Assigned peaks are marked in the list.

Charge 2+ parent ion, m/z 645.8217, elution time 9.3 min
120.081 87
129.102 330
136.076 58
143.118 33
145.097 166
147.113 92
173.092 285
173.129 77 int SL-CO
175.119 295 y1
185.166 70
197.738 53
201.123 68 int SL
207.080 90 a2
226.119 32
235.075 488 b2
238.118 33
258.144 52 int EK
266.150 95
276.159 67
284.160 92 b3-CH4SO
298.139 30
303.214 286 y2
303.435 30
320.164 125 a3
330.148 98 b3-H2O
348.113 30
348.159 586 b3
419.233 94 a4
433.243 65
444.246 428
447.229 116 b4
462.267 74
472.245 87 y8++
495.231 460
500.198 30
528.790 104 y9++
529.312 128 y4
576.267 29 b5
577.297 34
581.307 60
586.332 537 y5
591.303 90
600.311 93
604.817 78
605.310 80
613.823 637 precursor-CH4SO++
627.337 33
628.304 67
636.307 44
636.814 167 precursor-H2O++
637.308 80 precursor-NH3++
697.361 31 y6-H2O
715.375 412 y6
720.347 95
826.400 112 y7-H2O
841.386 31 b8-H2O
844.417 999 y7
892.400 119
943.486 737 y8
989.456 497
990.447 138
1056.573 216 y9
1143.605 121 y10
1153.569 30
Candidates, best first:
  M[Oxidation]SLVEEGPEKR - confident
Mods: oxidation on M1
Formula: C53H91N15O20S
Monoisotopic mass: 1289.6286 Da
Matched intensity: 63%
Backbone bonds with an ion: 9 of 10
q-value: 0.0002
Protein match: Alpha-1,4 glucan phosphorylase (GlyP, A0A2B4RS47)
Species: Stylophora pistillata

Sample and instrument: Species sampled: Stylophora pistillata. Sample details: material: whole body tissue; treatment: seawater pCO2 ~940 ppm; time: 62 days; medium: seawater at 28 C; method: Q Exactive HF, label-free. Protease for the digest: trypsin. MS2 fragmentation method: HCD.